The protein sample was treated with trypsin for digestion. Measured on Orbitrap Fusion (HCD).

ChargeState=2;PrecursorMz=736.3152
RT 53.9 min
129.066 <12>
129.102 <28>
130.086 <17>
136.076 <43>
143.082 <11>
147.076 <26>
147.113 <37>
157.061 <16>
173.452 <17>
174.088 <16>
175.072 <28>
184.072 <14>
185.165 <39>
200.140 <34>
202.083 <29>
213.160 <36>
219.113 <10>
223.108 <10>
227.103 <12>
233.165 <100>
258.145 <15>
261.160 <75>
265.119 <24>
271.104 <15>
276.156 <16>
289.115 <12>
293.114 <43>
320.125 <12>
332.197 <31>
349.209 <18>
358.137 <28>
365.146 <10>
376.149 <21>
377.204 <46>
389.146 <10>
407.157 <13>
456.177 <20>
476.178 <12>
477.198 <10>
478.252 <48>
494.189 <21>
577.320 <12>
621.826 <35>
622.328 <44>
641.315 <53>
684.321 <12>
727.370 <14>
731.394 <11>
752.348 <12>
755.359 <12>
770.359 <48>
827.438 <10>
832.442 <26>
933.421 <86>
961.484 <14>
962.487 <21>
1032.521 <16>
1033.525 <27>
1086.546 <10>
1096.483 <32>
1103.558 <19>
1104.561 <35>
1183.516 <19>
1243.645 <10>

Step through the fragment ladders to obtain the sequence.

For precursor m/z 736.3152 and charge 2+: neutral mass 1470.616 Da.

y fragments, read from the C-terminus, starting with one water and one proton (19.018):
y1 147.113: +128.095 = K
y2 276.156: +129.043 = E
y3 377.204: +101.048 = T
y4 478.252: +101.048 = T
y5 641.315: +163.063 = Y
y6 770.359: +129.044 = E
y7 933.421: +163.062 = Y
y8 1096.483: +163.062 = Y
y9 1183.516: +87.033 = S
What is left from the last y ion to MH+: 288.11 = a gap consistent with C(+57.02) + K, or C(+57.02) + Q

From a start of one proton (1.007), the b ions read from the N-terminal end:
b2 175.072: +174.065 = a gap consistent with S + S
b3 289.115: +114.043 = N
b4 376.149: +87.034 = S

Reading, N- to C-terminus: [174.065 Da]NSYYEYTTEK (unresolved stretches are given as masses).

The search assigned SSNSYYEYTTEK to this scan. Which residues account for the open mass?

SS weighs 174.064, for the gap of 174.065.
The peptide's calculated mass is 1470.615 Da.

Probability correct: 99%
Peaks accounted for:
- y1-18, 129.102
- y1-17, 130.086
- Imm-Y, 136.076
- a2, 147.076
- y1, 147.113
- b2-18, 157.061
- b2, 175.072
- y2-18, 258.145
- b3-18, 271.104
- y2, 276.156
- b3, 289.115
- b4-18, 358.137
- internal-NSY, 365.146
- b4, 376.149
- y3, 377.204
- internal-YYE, 456.177
- y4, 478.252
- y5, 641.315
- y6-18, 752.348
- y6, 770.359
- y7, 933.421
- y8, 1096.483
- y9, 1183.516